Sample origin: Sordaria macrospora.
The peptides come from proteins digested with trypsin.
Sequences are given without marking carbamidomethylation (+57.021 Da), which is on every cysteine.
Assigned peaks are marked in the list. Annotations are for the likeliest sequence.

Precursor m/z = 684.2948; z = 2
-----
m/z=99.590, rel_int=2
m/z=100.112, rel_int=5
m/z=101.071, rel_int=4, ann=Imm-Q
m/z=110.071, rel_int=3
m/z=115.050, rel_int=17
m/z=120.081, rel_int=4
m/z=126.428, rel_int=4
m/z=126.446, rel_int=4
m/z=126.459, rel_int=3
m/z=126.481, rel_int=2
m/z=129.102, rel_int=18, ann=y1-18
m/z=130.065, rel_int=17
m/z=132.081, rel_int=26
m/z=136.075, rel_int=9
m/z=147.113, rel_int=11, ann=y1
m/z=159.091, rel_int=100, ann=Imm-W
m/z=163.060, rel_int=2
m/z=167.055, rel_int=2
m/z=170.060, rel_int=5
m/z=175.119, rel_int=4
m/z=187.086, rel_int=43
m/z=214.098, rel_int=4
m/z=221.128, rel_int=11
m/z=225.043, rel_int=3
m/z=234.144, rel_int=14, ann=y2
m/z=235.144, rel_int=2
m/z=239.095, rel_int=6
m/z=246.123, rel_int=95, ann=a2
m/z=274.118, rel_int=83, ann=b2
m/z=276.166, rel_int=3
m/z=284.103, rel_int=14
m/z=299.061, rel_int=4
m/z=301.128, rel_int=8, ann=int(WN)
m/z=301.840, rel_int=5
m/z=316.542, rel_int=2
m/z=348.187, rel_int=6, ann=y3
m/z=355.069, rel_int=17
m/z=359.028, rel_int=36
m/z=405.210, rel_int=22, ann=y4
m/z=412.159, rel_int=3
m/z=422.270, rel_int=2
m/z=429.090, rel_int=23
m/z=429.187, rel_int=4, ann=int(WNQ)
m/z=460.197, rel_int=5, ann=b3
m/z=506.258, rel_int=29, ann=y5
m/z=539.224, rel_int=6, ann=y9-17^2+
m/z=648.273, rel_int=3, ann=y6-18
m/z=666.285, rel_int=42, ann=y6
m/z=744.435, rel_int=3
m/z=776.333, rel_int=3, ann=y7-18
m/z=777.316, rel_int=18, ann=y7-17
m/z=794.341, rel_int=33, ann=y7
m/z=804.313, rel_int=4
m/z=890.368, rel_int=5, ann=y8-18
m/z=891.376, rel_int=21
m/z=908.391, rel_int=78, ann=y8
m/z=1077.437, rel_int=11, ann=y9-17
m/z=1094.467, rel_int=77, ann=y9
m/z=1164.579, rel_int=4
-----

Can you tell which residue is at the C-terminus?
Residue: lysine (K).

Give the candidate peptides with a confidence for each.
SWWNQCTGNSK
How sure: near certain, 99%

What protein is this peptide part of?
N,O-diacetylmuramidase (SMACR_01381, A0A8S8ZY74), residues 158 to 168.

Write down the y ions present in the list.
y1, y2, y3, y4, y5, y6, y7, y8 and y9.

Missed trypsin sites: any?
It has none.